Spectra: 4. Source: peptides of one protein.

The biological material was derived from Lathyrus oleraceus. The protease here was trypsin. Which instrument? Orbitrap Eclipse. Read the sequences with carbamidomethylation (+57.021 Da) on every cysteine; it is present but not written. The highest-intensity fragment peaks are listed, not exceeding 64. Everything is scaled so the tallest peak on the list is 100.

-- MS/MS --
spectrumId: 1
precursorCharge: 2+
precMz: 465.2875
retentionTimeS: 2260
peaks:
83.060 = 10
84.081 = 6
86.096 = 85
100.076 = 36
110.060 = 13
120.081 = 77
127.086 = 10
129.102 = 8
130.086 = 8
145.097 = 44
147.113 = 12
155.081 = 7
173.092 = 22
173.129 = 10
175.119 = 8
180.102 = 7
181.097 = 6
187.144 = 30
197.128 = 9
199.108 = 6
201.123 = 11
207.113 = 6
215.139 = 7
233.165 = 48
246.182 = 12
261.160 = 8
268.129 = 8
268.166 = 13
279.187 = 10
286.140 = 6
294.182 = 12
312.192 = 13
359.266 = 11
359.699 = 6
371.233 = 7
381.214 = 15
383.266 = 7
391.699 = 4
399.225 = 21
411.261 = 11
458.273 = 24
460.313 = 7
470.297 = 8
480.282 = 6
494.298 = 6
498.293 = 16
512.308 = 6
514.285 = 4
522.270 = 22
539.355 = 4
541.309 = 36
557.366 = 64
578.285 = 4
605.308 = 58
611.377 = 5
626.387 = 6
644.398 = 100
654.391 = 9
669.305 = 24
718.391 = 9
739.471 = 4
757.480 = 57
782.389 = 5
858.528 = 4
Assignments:
- 84.081: imm(K-NH3)
- 86.096: imm(L/I)
- 129.102: y1-H2O
- 130.086: y1-NH3
- 145.097: a2
- 147.113: y1
- 155.081: b2-H2O
- 173.092: b2
- 173.129: internal IS-CO
- 181.097: internal PT-H2O
- 187.144: internal TI-CO
- 197.128: internal TI-H2O
- 199.108: internal PT
- 201.123: internal IS
- 215.139: internal TI
- 246.182: y2
- 268.129: internal SPT-H2O
- 268.166: b3-H2O
- 279.187: y5++
- 286.140: internal SPT
- 294.182: internal PTL-H2O
- 312.192: internal PTL
- 359.266: y3
- 399.225: internal TISP
- 411.261: internal PTLV
- 460.313: y4
- 539.355: y5-H2O
- 557.366: y5
- 626.387: y6-H2O
- 644.398: y6
- 739.471: y7-H2O
- 757.480: y7
- 858.528: y8
Proposed peptide: ATISPTLVK [very high, 99%]

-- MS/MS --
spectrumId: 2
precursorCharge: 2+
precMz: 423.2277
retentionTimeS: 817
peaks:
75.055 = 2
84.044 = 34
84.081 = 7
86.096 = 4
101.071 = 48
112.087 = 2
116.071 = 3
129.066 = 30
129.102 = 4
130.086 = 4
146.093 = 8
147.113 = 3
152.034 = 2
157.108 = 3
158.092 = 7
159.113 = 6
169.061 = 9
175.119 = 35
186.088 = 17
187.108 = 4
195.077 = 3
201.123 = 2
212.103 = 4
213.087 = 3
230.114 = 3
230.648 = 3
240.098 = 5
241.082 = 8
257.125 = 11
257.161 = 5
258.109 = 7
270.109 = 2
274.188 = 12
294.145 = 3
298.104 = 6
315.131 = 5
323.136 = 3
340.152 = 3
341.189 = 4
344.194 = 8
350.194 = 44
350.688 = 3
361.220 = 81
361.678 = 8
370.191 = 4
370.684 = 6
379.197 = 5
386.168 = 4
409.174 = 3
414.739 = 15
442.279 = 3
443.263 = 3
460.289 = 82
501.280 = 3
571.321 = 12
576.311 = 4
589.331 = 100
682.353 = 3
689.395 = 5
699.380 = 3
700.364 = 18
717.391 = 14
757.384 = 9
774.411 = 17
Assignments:
- 84.044: imm(E-H2O)
- 101.071: a2
- 112.087: imm(R-NH3)
- 129.066: b2
- 157.108: y1-H2O
- 158.092: y1-NH3
- 159.113: internal VS-CO
- 175.119: y1
- 186.088: internal GQ
- 187.108: internal VS
- 230.114: internal QE-CO
- 230.648: y4++
- 240.098: b3-NH3
- 257.125: b3
- 257.161: y2-NH3
- 258.109: internal QE
- 274.188: y2
- 315.131: internal GQE
- 344.194: y3-NH3
- 350.194: y6-H2O++
- 350.688: y6-NH3++
- 361.220: y3
- 379.197: y7-NH3++
- 386.168: b4
- 442.279: y4-H2O
- 443.263: y4-NH3
- 460.289: y4
- 571.321: y5-H2O
- 589.331: y5
- 699.380: y6-H2O
- 700.364: y6-NH3
- 717.391: y6
- 757.384: y7-NH3
- 774.411: y7
Proposed peptide: AGQEVSVR [very high, 99%]

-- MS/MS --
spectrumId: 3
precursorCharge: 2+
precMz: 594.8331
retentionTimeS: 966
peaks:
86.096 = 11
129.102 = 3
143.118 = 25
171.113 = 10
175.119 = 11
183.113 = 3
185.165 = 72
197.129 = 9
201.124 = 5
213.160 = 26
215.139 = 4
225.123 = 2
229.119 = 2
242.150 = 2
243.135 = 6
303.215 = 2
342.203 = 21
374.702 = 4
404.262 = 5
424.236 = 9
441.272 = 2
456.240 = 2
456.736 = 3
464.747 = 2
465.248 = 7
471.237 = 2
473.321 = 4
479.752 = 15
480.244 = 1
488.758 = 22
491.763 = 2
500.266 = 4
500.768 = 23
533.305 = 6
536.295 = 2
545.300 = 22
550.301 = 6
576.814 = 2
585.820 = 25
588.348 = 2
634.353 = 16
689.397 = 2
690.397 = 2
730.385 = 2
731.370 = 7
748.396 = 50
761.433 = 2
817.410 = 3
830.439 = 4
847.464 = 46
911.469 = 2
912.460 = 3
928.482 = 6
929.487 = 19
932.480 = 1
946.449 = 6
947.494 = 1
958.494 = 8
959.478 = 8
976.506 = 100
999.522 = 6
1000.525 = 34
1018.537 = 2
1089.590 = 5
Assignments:
- 86.096: imm(L/I)
- 175.119: y1
- 185.165: a2
- 201.124: internal EV-CO
- 213.160: b2
- 215.139: internal IE-CO
- 225.123: internal IE-H2O
- 229.119: internal EV
- 243.135: internal IE
- 303.215: y2
- 342.203: b3
- 374.702: y6++
- 404.262: y3
- 424.236: y7++
- 441.272: b4
- 479.752: y8-H2O++
- 480.244: y8-NH3++
- 488.758: y8++
- 533.305: y4
- 536.295: y9-H2O++
- 545.300: y9++
- 634.353: y5
- 730.385: y6-H2O
- 731.370: y6-NH3
- 748.396: y6
- 830.439: y7-NH3
- 847.464: y7
- 958.494: y8-H2O
- 959.478: y8-NH3
- 976.506: y8
- 1089.590: y9
Proposed peptide: VIEVNTETKR [very high, 99%]

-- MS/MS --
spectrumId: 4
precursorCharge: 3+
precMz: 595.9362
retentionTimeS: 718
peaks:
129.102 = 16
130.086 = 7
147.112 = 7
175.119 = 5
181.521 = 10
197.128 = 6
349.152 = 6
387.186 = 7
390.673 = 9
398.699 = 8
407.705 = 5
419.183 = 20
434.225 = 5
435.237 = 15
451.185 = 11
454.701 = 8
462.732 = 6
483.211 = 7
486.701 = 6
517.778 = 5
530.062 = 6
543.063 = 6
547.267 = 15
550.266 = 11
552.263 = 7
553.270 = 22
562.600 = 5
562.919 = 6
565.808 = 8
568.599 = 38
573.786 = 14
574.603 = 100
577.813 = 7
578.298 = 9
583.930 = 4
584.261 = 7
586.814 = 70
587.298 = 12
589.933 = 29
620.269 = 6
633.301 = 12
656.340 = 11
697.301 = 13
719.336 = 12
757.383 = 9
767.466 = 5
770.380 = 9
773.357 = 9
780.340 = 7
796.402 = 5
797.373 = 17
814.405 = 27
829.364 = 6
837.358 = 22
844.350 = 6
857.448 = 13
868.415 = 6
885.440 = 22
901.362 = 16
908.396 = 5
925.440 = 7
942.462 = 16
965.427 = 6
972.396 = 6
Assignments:
- 129.102: y1-H2O
- 130.086: y1-NH3
- 147.112: y1
- 349.152: y5++
- 398.699: b7-H2O++
- 407.705: b7++
- 419.183: y7-CH4SO++
- 434.225: b8-H2O++
- 435.237: y3
- 451.185: y7++
- 454.701: y8-CH4SO++
- 462.732: b9-H2O++
- 486.701: y8++
- 550.266: y4
- 574.603: precursor-CH4SO+++
- 589.933: precursor-H2O+++
- 633.301: y5-CH4SO
- 656.340: b5
- 697.301: y5
- 757.383: b6
- 780.340: y6-CH4SO
- 796.402: b7-H2O
- 797.373: b7-NH3
- 814.405: b7
- 829.364: y14++
- 837.358: y7-CH4SO
- 857.448: a8
- 868.415: b8-NH3
- 885.440: b8
- 901.362: y7
- 908.396: y8-CH4SO
- 925.440: b9-NH3
- 942.462: b9
- 972.396: y8
Proposed peptide: QLREETGAGM(ox)M(ox)DCKK [very high, 99%]

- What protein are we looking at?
  Elongation factor Ts, mitochondrial (EFTS, A0A9D4YQ80, Pisum sativum).

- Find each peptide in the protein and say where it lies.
  VIEVNTETKR (199-208), AGQEVSVR (301-308), ATISPTLVK (597-605), QLREETGAGMMDCKK (847-861).

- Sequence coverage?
  Out of 1044 residues, 42; that is 4%.